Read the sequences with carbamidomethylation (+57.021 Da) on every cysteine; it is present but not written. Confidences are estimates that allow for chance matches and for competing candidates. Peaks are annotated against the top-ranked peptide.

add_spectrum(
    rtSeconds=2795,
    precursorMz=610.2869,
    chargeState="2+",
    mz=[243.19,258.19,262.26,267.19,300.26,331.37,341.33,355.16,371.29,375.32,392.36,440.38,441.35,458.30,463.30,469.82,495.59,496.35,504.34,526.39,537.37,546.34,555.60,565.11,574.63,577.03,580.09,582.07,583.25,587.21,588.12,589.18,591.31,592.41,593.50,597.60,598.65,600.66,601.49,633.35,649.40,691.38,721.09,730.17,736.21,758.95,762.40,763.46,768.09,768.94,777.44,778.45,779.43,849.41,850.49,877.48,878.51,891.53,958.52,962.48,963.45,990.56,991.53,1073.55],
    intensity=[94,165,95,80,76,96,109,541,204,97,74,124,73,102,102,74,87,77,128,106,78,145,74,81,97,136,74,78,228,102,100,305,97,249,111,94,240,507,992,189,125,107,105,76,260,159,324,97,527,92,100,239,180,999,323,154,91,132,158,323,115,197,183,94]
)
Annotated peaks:
mz,ion
258.19,b(3)
262.26,y(2)
371.29,b(4)
375.32,y(3)
458.30,b(5)
504.34,y(4)
546.34,y(9)++
587.21,b(6)
601.49,p-H2O++
633.35,y(5)
762.40,y(6)
763.46,y(6) M+1
849.41,y(7)
850.49,y(7) M+1
958.52,b(9)
962.48,y(8)
963.45,y(8) M+1
1073.55,b(10)
Putative peptide: AGELSEEEIDK, 99%
Modifications: none
Monoisotopic mass: 1218.5616 Da
Intensity explained: 40%
Bonds covered: 9 of 10
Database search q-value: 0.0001
Measured neutral mass: 1218.559 Da
Order taken from the database: A1-G2

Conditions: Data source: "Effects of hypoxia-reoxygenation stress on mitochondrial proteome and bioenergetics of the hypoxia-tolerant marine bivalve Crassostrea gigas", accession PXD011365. The sample derives from Magallana gigas. Recorded for this sample: material: gill mitochondria; extract: phosphoprotein-enriched mitochondrial proteins. The enzyme used for digestion was trypsin. The experiment used CID for fragmentation. Fragment m/z values are accurate only to about 0.5.